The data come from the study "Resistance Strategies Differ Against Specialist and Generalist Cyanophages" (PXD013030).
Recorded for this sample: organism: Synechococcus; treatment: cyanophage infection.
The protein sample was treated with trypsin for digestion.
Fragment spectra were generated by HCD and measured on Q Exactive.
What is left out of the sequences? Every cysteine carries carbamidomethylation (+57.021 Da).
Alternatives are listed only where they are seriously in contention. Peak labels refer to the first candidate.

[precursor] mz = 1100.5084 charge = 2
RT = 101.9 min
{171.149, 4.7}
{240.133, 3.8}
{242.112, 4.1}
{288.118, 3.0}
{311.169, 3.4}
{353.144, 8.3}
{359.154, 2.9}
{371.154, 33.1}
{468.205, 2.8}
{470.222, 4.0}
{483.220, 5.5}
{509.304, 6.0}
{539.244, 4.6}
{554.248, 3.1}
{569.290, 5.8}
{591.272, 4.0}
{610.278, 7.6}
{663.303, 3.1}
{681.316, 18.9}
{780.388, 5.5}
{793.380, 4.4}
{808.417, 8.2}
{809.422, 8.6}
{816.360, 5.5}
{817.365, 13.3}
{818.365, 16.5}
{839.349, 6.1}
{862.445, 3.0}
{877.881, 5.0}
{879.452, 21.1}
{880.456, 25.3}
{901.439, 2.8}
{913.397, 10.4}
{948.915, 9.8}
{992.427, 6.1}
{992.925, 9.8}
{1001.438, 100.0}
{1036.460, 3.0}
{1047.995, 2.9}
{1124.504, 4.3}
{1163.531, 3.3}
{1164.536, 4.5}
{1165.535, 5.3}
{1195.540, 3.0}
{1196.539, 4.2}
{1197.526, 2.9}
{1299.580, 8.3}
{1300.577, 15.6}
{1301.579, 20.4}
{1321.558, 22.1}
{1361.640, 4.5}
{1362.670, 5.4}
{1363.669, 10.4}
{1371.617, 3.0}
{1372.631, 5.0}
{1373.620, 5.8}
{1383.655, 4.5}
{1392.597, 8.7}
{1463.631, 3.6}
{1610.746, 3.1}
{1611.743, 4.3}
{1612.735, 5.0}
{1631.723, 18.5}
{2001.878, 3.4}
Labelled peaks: 817.365 y9 | 1321.558 y13 | 1392.597 y14 | 1463.631 y15 | 1631.723 y17 | 2001.878 y21 | 569.290 b6 | 808.417 b9 | 879.452 b10 | 1383.655 b14 | 359.154 y4-H2O | 171.149 a2 | 240.133 int(PAA) | 242.112 int(PGS) | 288.118 int(SEA) | 311.169 int(PAAA) | 371.154 int(PGSE) | 468.205 int(PGSEP) | 539.244 int(PGSEPA)
Candidates:
1) VVPGSEPAAAPQEQPAANSEAAS and a sodium ion in place of a proton (+21.982 Da), position not fixed by the fragments - low, 40%
Measured neutral mass: 2199.002 Da